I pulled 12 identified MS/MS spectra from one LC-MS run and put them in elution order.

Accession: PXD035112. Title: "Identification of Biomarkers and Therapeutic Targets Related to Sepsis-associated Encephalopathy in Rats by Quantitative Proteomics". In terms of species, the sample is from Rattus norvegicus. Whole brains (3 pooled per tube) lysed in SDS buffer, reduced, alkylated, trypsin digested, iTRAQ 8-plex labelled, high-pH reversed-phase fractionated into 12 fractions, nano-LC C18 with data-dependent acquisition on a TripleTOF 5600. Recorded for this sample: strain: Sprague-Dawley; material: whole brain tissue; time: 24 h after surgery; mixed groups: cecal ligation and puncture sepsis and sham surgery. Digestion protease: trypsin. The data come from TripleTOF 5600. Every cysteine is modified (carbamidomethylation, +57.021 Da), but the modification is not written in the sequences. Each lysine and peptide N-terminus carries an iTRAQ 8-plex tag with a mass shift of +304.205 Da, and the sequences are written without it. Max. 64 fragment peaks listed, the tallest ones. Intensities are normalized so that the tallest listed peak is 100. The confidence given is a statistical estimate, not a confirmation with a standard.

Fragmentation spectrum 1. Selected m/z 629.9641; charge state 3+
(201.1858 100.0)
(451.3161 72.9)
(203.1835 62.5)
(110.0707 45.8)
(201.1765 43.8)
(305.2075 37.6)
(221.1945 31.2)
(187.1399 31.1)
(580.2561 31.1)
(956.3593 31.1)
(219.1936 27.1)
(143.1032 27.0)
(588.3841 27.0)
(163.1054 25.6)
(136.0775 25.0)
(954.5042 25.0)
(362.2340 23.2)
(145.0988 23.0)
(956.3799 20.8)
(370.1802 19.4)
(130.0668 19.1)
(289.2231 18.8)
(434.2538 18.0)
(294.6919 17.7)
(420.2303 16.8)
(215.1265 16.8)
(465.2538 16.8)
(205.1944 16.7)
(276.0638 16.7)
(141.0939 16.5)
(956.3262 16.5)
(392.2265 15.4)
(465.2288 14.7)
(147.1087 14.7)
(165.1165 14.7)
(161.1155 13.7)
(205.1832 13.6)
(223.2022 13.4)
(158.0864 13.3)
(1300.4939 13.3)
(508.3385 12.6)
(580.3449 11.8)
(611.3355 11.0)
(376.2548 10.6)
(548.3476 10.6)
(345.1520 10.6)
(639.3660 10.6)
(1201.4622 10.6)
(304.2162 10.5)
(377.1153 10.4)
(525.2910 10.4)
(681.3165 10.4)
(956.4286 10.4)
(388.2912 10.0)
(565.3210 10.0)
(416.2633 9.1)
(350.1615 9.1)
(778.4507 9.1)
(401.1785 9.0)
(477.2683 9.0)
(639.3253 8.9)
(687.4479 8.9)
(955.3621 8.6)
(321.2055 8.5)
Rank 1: CDTCDMNVHK
Confidence: 99%
Next best: none found
Peak labels: y1 (451.32) | y2 (588.38) | y2^2+ (294.69) | y3 (687.45) | b3 (681.32) | b5 (956.38) | b7 (1201.46) | immonium H (110.07)

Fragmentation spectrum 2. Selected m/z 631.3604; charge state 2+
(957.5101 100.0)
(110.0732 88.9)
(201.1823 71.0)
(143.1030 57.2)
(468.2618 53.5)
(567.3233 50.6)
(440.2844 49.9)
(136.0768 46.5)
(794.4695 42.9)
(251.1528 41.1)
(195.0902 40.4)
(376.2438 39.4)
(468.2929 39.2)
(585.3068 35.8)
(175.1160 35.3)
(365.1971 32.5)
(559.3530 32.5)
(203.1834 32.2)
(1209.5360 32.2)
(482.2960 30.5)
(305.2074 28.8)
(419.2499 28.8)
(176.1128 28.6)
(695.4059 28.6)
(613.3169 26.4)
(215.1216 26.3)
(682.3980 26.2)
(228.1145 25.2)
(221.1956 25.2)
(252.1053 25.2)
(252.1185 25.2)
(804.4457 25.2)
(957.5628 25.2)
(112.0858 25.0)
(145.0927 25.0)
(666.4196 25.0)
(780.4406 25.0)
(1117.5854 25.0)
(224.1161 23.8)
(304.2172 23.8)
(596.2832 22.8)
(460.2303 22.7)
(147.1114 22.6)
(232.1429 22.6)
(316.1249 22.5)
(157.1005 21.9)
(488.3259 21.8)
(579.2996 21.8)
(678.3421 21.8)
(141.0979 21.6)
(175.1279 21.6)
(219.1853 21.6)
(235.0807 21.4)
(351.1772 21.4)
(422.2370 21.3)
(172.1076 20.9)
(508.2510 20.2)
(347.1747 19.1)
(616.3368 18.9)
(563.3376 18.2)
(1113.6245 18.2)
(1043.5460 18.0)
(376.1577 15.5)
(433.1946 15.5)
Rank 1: YVVNHLGR
Confidence: 99%
Next best: none found
Peak labels: y1 (175.12) | y2 (232.14) | y4 (482.30) | y6 (695.41) | y7 (794.47) | b3 (666.42) | y5-NH3 (579.30) | a1 (440.28) | immonium H (110.07) | immonium Y (136.08)

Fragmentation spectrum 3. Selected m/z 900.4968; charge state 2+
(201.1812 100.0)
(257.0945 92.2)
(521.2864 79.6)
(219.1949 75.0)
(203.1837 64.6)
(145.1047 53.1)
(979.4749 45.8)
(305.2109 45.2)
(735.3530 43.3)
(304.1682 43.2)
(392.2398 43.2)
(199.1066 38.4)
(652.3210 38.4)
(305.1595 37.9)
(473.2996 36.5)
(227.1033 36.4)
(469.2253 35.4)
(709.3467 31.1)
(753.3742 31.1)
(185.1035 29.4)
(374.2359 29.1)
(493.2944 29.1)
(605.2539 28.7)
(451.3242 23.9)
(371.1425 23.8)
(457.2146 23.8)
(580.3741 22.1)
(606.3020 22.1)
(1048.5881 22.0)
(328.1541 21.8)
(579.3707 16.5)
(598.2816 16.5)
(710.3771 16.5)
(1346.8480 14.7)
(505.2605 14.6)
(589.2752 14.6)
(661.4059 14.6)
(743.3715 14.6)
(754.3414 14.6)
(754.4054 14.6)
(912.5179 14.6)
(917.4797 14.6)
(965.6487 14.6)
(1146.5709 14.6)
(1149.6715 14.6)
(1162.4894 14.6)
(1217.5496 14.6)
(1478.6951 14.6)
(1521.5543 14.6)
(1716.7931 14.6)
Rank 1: SEMTPEELQK
Confidence: 99%
Next best: none found
Peak labels: y1 (451.32) | y2 (579.37) | b1 (392.24) | b2 (521.29) | b3 (652.32) | b4 (753.37) | b6 (979.47) | b4-H2O (735.35) | a2 (493.29) | PEEL internal (469.23) | whole tag (305.21)

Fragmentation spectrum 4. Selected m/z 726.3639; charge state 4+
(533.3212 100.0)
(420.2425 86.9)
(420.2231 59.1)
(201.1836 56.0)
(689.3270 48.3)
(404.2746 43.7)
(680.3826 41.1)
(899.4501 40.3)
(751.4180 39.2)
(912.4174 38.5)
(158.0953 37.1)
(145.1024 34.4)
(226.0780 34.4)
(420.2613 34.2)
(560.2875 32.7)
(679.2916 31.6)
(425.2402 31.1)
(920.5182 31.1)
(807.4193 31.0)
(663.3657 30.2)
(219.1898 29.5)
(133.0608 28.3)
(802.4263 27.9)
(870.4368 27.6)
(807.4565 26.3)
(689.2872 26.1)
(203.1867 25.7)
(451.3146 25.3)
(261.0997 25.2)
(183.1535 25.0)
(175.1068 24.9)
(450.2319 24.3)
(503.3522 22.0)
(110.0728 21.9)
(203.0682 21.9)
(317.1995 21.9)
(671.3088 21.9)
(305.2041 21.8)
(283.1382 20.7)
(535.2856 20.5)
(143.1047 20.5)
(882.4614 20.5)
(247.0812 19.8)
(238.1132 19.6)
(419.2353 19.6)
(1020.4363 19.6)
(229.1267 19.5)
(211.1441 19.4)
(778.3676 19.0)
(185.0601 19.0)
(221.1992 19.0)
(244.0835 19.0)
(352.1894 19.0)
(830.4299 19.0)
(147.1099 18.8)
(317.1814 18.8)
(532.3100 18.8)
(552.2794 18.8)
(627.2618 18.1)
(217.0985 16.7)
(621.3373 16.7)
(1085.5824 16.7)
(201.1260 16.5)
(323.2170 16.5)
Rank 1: DIFAMDDKSENEPIENEAAR
Confidence: 90%
Next best: none found
Peak labels: y3 (317.20) | y5 (560.29) | y6 (689.33) | y8 (899.45) | y8^2+ (450.23) | b1 (420.24) | b2 (533.32) | b3 (680.38) | b4 (751.42) | b5 (882.46) | y1-NH3 (158.10) | y2-NH3 (229.13) | y6-H2O (671.31) | b9-H2O^2+ (807.42)

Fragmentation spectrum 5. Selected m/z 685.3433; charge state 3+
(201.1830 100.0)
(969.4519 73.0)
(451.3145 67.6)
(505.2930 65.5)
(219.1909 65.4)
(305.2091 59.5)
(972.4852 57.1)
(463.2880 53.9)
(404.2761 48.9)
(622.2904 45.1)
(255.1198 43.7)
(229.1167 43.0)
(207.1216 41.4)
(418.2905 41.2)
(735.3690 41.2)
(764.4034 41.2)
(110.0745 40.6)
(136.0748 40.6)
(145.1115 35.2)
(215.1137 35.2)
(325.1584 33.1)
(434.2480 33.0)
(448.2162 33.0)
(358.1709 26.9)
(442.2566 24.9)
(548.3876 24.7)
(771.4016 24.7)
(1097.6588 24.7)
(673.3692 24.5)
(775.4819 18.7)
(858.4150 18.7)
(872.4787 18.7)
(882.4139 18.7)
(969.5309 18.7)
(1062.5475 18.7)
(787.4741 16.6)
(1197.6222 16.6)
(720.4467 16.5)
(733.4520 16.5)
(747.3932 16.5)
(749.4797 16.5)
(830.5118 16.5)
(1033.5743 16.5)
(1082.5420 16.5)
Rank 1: WHTQDLSFLSSSADR
Confidence: 90%
Next best: none found
Peak labels: y4 (448.22) | y6 (622.29) | y7 (735.37) | y9 (969.45) | y10 (1082.54) | b5 (972.49) | a1 (463.29)

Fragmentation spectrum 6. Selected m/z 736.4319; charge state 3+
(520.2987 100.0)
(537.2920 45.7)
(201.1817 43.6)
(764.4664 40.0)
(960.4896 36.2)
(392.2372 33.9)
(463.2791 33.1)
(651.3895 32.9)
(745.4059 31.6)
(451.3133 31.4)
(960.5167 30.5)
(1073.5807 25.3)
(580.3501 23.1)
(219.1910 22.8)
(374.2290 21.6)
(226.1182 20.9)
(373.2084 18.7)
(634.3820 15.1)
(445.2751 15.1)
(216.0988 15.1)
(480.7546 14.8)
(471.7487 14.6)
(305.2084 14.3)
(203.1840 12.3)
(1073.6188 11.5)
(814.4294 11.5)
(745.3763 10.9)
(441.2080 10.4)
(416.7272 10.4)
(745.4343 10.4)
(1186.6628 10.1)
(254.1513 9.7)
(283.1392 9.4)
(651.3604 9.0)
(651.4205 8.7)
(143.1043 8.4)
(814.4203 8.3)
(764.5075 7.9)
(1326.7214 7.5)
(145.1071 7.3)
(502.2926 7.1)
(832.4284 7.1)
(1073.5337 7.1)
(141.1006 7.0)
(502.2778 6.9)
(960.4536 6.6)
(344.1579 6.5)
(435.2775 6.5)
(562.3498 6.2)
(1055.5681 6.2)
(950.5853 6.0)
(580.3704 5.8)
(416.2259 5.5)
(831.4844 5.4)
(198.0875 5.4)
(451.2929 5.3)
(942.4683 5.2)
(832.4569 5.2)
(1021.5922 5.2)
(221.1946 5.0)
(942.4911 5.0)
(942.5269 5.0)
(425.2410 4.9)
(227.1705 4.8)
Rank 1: SAGPQSQLLASVIAEK
Confidence: 99%
Next best: none found
Peak labels: y1 (451.31) | y2 (580.37) | y3 (651.39) | y4 (764.47) | y6 (950.59) | y7 (1021.59) | b1 (392.24) | b2 (463.28) | b3 (520.30) | b5 (745.41) | b6 (832.46) | b7 (960.52) | b8 (1073.58) | b9 (1186.66) | y2-H2O (562.35) | y3-NH3 (634.38) | y4-NH3^2+ (374.23) | b2-H2O (445.28) | b3-H2O (502.29) | b6-H2O (814.43) | b7-H2O (942.49) | b8-H2O (1055.57) | b11-H2O (1326.72) | a2 (435.28) | PQ internal (226.12) | GPQ internal (283.14) | PQSQ internal (441.21) | whole tag (305.21)

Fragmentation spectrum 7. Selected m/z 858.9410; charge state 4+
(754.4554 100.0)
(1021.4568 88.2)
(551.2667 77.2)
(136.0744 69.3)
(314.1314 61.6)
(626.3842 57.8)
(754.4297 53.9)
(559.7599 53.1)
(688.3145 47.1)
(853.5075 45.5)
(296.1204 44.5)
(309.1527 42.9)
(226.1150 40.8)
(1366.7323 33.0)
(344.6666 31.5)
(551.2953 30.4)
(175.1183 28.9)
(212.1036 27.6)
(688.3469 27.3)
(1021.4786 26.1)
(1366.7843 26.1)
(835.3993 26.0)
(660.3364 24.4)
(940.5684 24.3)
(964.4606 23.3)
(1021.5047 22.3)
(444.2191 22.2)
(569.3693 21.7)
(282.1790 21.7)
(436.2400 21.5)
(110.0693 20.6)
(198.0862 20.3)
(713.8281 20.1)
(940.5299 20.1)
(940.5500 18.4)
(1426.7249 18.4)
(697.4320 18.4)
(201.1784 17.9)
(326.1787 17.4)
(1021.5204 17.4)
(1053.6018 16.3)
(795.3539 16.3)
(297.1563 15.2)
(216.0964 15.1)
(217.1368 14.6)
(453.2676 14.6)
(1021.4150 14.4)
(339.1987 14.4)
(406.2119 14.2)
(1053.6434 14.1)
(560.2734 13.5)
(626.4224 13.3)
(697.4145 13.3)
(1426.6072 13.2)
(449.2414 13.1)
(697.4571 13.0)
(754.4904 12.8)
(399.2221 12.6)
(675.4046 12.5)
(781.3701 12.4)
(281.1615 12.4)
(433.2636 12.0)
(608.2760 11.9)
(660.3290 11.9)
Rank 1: MDHFEGPPPNYVNTYPTDLSVGAGPAILR
Confidence: 90%
Next best: none found
Peak labels: y1 (175.12) | y5 (569.37) | y7 (697.43) | y8 (754.46) | y10 (940.55) | y11 (1053.64) | y14 (1366.78) | b3 (688.35) | b3^2+ (344.67) | b4 (835.40) | b5 (964.46) | b6 (1021.48) | b7^2+ (559.76) | b10^2+ (713.83) | a3 (660.34) | PAI internal (282.18) | PTD-H2O internal (296.12) | AGPA internal (297.16) | PPN internal (309.15) | PTD internal (314.13) | GPAI internal (339.20) | immonium H (110.07) | immonium Y (136.07)

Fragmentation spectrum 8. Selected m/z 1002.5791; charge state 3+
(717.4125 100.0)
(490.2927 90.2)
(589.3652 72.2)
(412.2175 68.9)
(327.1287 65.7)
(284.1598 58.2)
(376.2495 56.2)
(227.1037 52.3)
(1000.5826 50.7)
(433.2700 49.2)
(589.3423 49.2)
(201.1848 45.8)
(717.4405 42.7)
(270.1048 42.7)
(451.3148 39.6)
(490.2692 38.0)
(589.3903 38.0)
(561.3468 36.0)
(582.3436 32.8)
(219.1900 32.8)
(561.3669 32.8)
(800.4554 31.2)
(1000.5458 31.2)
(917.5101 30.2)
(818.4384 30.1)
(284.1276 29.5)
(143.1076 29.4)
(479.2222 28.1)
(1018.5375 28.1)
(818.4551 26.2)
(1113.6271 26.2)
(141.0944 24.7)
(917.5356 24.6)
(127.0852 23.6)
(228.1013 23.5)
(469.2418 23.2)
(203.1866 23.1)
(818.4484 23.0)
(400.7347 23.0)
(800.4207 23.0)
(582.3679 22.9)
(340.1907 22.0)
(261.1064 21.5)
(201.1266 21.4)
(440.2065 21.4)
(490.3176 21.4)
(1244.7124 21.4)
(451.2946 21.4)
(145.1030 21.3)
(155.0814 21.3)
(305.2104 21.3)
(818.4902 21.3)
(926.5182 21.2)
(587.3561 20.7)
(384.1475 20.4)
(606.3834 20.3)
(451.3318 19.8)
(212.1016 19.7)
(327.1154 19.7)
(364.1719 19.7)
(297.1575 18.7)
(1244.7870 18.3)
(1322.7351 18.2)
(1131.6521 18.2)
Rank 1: ANVQVTTIDLSASLVLNTCIIHYR
Confidence: 90%
Next best: none found
Peak labels: b1 (376.25) | b2 (490.29) | b3 (589.37) | b4 (717.41) | b6 (917.54) | b8 (1131.65) | b7-H2O (1000.58) | a3 (561.37) | whole tag (305.21)

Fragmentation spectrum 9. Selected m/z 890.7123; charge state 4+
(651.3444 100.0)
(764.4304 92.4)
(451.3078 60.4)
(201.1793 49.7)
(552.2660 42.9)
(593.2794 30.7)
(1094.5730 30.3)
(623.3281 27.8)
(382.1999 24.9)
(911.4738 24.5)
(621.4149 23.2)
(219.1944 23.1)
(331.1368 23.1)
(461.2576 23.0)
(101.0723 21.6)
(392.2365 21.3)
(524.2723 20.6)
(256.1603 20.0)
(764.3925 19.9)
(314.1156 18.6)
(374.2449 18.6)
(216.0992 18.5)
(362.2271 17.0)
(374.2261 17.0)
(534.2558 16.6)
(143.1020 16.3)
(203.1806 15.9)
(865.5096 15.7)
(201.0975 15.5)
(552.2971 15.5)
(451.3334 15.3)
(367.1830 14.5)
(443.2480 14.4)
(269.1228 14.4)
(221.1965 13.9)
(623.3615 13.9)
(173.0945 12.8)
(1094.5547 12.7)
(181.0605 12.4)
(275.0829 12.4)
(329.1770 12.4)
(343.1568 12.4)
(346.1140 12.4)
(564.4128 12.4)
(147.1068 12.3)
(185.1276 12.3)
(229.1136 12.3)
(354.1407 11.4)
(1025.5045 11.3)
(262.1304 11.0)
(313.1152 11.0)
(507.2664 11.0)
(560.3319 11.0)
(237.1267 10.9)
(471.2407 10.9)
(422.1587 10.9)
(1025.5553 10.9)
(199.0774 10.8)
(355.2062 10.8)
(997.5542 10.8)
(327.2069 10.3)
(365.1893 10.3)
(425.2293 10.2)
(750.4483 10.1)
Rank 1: SCVLFNCAALASQIAAEQNLDNDEGLK
Confidence: 90%
Next best: none found
Peak labels: y2 (564.41) | y3 (621.41) | y5 (865.51) | y7 (1094.55) | b2 (552.27) | b3 (651.34) | b4 (764.43) | b6 (1025.56) | b2-H2O (534.26) | a2 (524.27) | immonium Q (101.07)

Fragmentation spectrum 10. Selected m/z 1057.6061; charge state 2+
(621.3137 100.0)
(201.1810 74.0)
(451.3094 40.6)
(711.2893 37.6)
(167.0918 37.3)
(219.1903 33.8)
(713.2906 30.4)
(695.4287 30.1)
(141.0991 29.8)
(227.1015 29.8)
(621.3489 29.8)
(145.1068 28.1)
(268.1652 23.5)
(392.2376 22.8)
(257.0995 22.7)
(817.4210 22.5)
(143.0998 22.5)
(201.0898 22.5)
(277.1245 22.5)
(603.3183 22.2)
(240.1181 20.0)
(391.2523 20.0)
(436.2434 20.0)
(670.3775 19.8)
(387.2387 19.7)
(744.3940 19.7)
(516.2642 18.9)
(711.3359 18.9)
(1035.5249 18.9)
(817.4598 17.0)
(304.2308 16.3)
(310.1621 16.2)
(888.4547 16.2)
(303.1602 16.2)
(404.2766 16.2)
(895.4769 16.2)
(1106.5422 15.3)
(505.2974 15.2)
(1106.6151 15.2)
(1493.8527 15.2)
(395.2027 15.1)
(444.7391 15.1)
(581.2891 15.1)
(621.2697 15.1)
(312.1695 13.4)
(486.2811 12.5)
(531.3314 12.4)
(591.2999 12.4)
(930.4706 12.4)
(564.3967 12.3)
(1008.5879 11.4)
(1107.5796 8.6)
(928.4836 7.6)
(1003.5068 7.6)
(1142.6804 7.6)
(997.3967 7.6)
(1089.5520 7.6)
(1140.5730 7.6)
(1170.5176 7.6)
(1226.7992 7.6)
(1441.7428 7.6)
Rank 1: SNDPVAFALAEMLK
Confidence: 99%
Next best: none found
Peak labels: y1 (451.31) | y2 (564.40) | y3 (695.43) | y6 (1008.59) | y11 (1493.85) | b1 (392.24) | b5 (817.42) | b6 (888.45) | b7 (1035.52)

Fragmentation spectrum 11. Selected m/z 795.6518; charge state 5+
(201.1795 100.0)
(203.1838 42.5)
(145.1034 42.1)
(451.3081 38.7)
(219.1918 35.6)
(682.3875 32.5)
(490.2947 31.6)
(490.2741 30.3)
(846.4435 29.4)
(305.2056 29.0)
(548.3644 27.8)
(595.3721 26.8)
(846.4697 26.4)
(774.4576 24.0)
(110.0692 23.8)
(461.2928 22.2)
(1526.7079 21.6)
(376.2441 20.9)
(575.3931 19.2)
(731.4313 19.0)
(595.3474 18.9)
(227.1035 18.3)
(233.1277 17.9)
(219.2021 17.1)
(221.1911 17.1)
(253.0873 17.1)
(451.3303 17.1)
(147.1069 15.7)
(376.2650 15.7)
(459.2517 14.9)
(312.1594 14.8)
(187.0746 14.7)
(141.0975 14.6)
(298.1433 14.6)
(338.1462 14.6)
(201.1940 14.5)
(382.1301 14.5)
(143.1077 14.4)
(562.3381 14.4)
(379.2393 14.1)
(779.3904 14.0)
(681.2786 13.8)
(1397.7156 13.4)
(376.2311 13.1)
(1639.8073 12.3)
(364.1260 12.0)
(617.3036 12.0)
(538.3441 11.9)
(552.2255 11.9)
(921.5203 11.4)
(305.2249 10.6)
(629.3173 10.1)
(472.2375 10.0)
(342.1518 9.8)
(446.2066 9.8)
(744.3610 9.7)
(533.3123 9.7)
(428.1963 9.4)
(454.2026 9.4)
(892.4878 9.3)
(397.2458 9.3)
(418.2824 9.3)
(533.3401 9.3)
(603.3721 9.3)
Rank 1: ANLQDIGEHDELLKEIEPVLSILNSGSK
Confidence: 90%
Next best: none found
Peak labels: y2 (538.34) | y3 (595.37) | y12^2+ (774.46) | b1 (376.24) | b2 (490.29) | b3 (603.37) | b4 (731.43) | b5 (846.47) | b10 (1397.72) | b12 (1639.81) | y6-NH3 (892.49) | a3 (575.39) | PVLS internal (397.25) | immonium H (110.07)

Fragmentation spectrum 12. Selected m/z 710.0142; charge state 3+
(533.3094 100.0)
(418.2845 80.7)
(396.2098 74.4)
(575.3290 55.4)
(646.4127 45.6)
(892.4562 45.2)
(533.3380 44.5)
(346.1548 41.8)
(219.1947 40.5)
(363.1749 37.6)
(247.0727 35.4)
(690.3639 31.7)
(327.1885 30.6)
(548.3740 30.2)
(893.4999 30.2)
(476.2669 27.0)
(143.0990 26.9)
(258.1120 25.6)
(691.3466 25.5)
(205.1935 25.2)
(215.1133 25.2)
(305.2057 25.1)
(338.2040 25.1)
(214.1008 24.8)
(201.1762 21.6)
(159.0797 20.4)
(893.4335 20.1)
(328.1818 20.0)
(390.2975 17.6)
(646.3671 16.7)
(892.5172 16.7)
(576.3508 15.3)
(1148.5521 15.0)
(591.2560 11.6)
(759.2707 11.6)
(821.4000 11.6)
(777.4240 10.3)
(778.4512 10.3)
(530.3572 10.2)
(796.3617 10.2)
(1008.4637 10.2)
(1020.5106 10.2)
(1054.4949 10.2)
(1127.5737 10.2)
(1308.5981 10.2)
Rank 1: LDLMDAGTDAMDVLMGR
Confidence: 90%
Next best: none found
Peak labels: y3 (363.17) | y4 (476.27) | y5 (575.33) | y6 (690.36) | y7 (821.40) | b3 (646.41) | y2-NH3 (215.11) | y3-NH3 (346.15) | a1 (390.30)